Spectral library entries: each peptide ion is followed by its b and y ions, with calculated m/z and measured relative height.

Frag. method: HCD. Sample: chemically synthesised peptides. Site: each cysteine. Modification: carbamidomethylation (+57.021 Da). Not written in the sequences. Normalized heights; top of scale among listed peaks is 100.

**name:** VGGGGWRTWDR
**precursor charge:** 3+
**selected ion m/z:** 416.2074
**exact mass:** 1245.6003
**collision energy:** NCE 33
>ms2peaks
157.097 4.00% (b2)
175.119 26.00% (y1)
290.146 2.00% (y2)
476.225 3.00% (y3)
488.741 1.00% (y7++)
517.252 3.00% (y8++)
545.763 20.00% (y9++)
574.273 100.00% (y10++)
577.273 9.00% (y4)
$$$$

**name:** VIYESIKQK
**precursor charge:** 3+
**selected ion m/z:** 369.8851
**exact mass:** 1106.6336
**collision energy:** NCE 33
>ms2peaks
147.113 50.00% (y1)
213.160 10.00% (b2)
275.171 36.67% (y2)
403.266 63.33% (y3)
448.248 23.33% (y7++)
516.350 20.00% (y4)
603.382 100.00% (y5)
732.425 73.34% (y6)
895.488 39.99% (y7)
$$$$

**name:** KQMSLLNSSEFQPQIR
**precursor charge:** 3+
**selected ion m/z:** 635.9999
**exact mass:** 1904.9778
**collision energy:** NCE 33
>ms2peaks
175.119 10.00% (y1)
257.161 14.00% (b2)
288.203 5.00% (y2)
388.201 3.00% (b3)
408.226 2.00% (b7++)
416.262 4.00% (y3)
451.742 3.00% (b8++)
475.233 2.00% (b4)
513.314 100.00% (y4)
588.317 17.00% (b5)
641.373 21.00% (y5)
701.401 15.00% (b6)
788.441 34.01% (y6)
815.444 6.00% (b7)
902.476 3.00% (b8)
917.484 13.00% (y7)
989.508 2.00% (b9)
1004.516 8.00% (y8)
1091.548 5.00% (y9)
1118.551 7.00% (b10)
1205.591 2.00% (y10)
1265.620 1.00% (b11)
$$$$

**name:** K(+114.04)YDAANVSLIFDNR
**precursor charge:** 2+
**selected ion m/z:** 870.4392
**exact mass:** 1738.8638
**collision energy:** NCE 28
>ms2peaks
175.119 7.00% (y1)
289.162 49.00% (y2)
404.189 18.99% (y3)
406.208 31.01% (b2)
521.235 32.01% (b3)
551.257 73.00% (y4)
592.273 28.00% (b4)
663.310 34.01% (b5)
664.341 47.00% (y5)
777.425 21.00% (y6)
864.457 100.00% (y7)
876.421 37.99% (b7)
963.526 38.99% (y8)
1076.537 18.01% (b9)
1077.569 79.00% (y9)
1148.606 56.01% (y10)
1189.621 28.00% (b10)
1219.643 50.00% (y11)
1334.670 93.02% (y12)
1497.733 18.01% (y13)
$$$$

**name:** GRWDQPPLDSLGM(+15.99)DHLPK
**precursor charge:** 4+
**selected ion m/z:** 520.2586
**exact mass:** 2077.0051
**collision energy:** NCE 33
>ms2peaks
147.113 20.00% (y1)
214.130 5.00% (b2)
244.166 39.99% (y2)
258.122 2.00% (b4++)
322.151 6.00% (b5++)
357.250 6.00% (y3)
370.677 6.00% (b6++)
400.209 3.00% (b3)
407.200 6.00% (y7++)
419.204 7.00% (b7++)
446.896 5.00% (y12+++)
463.742 3.00% (y8++)
479.247 30.00% (y13+++)
494.309 6.00% (y4)
507.258 9.00% (y9++)
515.236 48.00% (b4)
533.259 6.00% (b9++)
564.771 16.00% (y10++)
609.336 4.00% (y5)
612.290 3.00% (b16+++)
621.313 12.00% (y11++)
643.295 100.00% (b5)
669.840 34.01% (y12++)
718.366 14.00% (y13++)
740.347 3.00% (b6)
756.371 4.00% (y6)
813.392 20.00% (y7)
926.476 6.00% (y8)
1013.508 5.00% (y9)
1128.535 7.00% (y10)
1241.620 2.00% (y11)
$$$$

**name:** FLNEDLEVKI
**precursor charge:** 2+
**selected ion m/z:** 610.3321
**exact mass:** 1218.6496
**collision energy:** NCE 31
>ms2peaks
132.102 4.00% (y1)
260.197 52.00% (y2)
261.160 34.01% (b2)
359.265 21.00% (y3)
375.203 9.00% (b3)
488.308 10.00% (y4)
504.245 3.00% (b4)
536.798 3.00% (y9++)
601.392 12.00% (y5)
619.272 4.00% (b5)
716.419 16.00% (y6)
845.461 20.00% (y7)
861.399 2.00% (b7)
959.504 100.00% (y8)
1072.589 15.00% (y9)
$$$$

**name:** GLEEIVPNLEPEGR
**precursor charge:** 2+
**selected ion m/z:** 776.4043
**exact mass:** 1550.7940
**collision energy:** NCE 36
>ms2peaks
171.113 17.00% (b2)
175.119 3.00% (y1)
232.140 11.00% (y2)
300.155 12.00% (b3)
429.198 18.99% (b4)
456.233 2.00% (y8++)
458.236 27.00% (y4)
542.282 5.00% (b5)
587.278 5.00% (y5)
700.362 3.00% (y6)
814.405 4.00% (y7)
911.458 100.00% (y8)
1010.527 27.00% (y9)
1123.611 9.00% (y10)
1252.653 4.00% (y11)
$$$$

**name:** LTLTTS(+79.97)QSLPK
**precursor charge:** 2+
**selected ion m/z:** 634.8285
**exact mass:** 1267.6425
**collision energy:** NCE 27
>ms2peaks
147.113 10.00% (y1)
215.139 72.02% (b2)
244.166 100.00% (y2)
357.250 8.00% (y3)
429.271 14.00% (b4)
444.282 11.00% (y4)
471.221 7.00% (y8++)
527.763 45.00% (y9++)
572.340 5.00% (y5)
578.286 18.99% (y10++)
739.339 20.00% (y6)
840.386 32.01% (y7)
941.434 83.98% (y8)
1025.491 4.00% (b9)
1054.518 72.02% (y9)
1155.566 12.00% (y10)
$$$$

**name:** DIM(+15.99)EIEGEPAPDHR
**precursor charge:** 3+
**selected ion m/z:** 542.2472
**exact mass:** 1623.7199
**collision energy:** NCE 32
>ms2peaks
175.119 16.00% (y1)
229.118 16.00% (b2)
262.632 27.00% (y4++)
312.178 95.02% (y2)
346.677 36.01% (y6++)
376.154 18.01% (b3)
427.205 6.00% (y3)
504.231 2.00% (y9++)
505.196 25.00% (b4)
524.258 93.99% (y4)
560.773 3.00% (y10++)
595.295 20.00% (y5)
618.280 8.00% (b5)
692.347 100.00% (y6)
698.812 5.00% (y12++)
747.323 3.00% (b6)
804.344 6.00% (b7)
821.390 3.00% (y7)
878.411 20.00% (y8)
933.387 5.00% (b8)
1007.454 20.00% (y9)
1120.538 6.00% (y10)
$$$$